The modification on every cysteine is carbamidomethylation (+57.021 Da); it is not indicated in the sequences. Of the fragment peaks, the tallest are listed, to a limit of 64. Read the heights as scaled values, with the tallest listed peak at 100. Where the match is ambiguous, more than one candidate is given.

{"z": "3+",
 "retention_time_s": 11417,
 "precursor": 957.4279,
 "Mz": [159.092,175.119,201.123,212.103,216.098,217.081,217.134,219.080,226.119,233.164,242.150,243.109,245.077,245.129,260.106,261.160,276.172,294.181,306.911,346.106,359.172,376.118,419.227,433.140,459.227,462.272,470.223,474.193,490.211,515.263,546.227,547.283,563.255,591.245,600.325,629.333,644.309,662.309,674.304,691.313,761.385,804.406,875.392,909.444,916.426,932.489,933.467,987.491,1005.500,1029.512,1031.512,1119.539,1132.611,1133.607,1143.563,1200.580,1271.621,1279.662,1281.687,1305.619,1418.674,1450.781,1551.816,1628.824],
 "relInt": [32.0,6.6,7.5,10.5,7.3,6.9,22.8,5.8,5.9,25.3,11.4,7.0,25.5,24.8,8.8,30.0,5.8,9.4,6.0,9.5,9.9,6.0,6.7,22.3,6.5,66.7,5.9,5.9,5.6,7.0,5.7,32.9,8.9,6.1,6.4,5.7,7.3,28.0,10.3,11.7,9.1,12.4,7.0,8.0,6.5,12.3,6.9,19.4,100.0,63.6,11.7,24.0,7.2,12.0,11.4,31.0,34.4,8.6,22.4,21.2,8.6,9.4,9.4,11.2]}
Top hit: DEMGLSSDPNFMLQWNPFVDGANTGK
Confidence: strong, 90%
Chemical formula: C125H184N32O42S2
Theoretical neutral mass: 2869.2687 Da
Share of listed intensity explained: 38%
Bonds covered: 11 of 25
Precursor neutral mass: 2869.262 Da
Annotated peaks: y10 at 1005.500 | y6 at 547.283 | immonium W at 159.092 | y7 at 662.309 | b2 at 245.077 | y11 at 1119.539 | b4 at 433.140 | y12 at 1305.619 | y10-H2O at 987.491 | internal PNF at 359.172 | y8 at 761.385 | y7-H2O at 644.309 | internal GAN at 243.109 | a2 at 217.081 | y4 at 419.227 | internal PFVD at 459.227 | b3 at 376.118 | b5 at 546.227 | internal PNFM at 490.211

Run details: The sample was taken from Homo sapiens. HEK-293 cell proteins digested for shotgun proteomics, peptides fractionated, analysed by LC-MS/MS on a Q Exactive at high resolution. Sample conditions: strain: HEK-293; material: cells; method: Q Exactive shotgun LC-MS/MS. The protease here was trypsin. MS/MS fragmentation: HCD.